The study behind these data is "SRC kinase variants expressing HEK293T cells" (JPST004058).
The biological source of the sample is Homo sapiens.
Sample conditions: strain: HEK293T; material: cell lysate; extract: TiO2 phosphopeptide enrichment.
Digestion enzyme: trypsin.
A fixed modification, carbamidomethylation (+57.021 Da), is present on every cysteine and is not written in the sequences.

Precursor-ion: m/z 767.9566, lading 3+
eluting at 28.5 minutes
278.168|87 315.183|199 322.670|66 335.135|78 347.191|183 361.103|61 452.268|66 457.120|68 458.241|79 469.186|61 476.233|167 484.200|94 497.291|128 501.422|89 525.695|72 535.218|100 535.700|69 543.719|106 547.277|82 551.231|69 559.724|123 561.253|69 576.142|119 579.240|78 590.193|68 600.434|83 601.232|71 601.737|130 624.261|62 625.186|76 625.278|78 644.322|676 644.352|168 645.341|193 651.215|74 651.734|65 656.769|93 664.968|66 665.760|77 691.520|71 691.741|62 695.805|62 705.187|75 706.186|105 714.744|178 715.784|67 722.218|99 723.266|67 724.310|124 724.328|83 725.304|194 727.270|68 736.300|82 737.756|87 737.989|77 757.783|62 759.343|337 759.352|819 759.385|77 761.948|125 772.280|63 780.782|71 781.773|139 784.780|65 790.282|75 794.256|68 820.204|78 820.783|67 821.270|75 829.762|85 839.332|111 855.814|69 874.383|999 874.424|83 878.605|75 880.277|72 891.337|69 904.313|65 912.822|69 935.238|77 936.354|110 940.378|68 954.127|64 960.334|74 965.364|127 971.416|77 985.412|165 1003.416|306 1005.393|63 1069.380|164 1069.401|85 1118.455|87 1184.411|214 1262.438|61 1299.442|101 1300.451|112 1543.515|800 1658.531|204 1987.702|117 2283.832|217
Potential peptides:
* KWS[+79.9663]LEDDDDDEDDPAEAEK: 99%
Mods: phosphorylation on S3
Elemental formula: C91H133N22O46P
Backbone bonds with an ion: 12 of 18
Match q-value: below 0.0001
Taxon: Homo sapiens
Measured neutral mass: 2300.848 Da
Fragment ions: 315.183 -> b2; 322.670 -> y6^2; 347.191 -> y3; 476.233 -> y4; 497.291 -> b4-98; 543.719 -> b9-98^2; 547.277 -> y5; 559.724 -> y10^2; 601.232 -> b10-98^2; 644.322 -> y6; 665.760 -> b11-98^2; 714.744 -> b11^2; 723.266 -> b12-98^2; 724.310 -> b5; 759.352 -> y7; 761.948 -> prec-18^3; 780.782 -> b13-98^2; 820.783 -> b13-18^2; 821.270 -> b13-17^2; 829.762 -> b13^2; 839.332 -> b6; 874.383 -> y8; 936.354 -> b7-18; 971.416 -> b8-98; 985.412 -> y9-18; 1003.416 -> y9; 1069.380 -> b8; 1118.455 -> y10; 1184.411 -> b9; 1299.442 -> b10; 1300.451 -> b10+i; 1543.515 -> b12; 1658.531 -> b13; 1987.702 -> y17